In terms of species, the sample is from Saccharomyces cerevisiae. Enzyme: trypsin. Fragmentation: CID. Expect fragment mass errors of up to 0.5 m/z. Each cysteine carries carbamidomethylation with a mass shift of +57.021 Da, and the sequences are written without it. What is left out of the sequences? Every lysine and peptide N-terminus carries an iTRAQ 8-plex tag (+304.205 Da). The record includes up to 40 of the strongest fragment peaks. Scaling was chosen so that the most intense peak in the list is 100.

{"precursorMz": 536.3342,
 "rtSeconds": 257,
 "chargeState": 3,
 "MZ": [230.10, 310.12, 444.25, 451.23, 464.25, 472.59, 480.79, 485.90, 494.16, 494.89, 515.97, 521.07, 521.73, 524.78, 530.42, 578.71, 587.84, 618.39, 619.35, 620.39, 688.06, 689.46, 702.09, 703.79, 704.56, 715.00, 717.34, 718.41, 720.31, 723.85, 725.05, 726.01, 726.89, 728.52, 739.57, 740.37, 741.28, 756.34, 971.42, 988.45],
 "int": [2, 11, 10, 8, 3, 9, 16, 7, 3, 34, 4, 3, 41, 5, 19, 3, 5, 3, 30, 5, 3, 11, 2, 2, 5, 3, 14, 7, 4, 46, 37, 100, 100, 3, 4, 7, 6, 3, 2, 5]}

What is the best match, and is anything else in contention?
{"RQLANTPAK": 0.95}

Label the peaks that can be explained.
310.12 (y3²⁺) | 444.25 (b5²⁺ or y6-H2O²⁺) | 451.23 (y1) | 494.89 (b6²⁺) | 530.42 (parent-H2O³⁺) | 578.71 (b8²⁺) | 619.35 (y3) | 620.39 (y3 iso1) | 720.31 (y4) | 988.45 (b6)

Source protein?
Heat shock protein 26 (HSP26, P15992), residues 37 to 45.

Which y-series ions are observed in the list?
y1, y3 and y4.